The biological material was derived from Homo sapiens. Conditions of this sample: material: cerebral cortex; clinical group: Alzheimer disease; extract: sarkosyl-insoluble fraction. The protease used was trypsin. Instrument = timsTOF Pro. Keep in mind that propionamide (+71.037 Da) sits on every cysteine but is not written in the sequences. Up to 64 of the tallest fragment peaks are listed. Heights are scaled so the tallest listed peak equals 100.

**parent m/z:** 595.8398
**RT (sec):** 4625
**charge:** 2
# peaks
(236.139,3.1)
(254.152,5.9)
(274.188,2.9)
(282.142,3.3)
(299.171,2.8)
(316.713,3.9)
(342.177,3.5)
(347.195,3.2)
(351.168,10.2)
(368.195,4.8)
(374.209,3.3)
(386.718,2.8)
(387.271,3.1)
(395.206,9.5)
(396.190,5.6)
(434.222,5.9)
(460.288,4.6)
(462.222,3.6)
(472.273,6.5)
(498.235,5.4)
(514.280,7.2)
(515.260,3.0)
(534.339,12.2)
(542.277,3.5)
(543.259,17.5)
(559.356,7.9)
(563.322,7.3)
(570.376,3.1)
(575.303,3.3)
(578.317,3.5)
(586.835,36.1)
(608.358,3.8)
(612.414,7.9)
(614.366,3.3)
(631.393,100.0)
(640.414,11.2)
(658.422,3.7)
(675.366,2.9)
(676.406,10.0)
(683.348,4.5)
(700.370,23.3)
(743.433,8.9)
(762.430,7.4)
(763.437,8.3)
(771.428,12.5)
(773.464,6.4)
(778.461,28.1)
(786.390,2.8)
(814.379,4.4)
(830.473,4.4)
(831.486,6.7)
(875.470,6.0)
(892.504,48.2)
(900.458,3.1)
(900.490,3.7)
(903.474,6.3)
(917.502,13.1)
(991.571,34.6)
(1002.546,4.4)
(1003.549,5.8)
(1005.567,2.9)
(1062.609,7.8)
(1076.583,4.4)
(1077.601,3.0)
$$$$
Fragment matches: y2 = 274.19, b3-17 = 282.14, b3 = 299.17, y3 = 387.27, b4-18 = 395.21, b4-17 = 396.19, y4 = 534.34, b5-18 = 542.28, b5-17 = 543.26, precursor-18(2+) = 586.84, y5-17 = 614.37, y5 = 631.39, y6 = 778.46, b7-18 = 786.39, y7-17 = 875.47, y7 = 892.50, b8-17 = 900.46, y8 = 991.57, y9 = 1062.61
What it could be: {"QAVNFPFLVR": 0.99}
Modifications: none | Elemental formula: C57H87N15O13 | Calculated mass: 1189.6608 Da | Explained intensity: 55% | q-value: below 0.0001 | From protein: cAMP-dependent protein kinase catalytic subunit beta (PRKACB, P22694) | Precursor neutral mass: 1189.665 Da | Specificity: one end was not made by the enzyme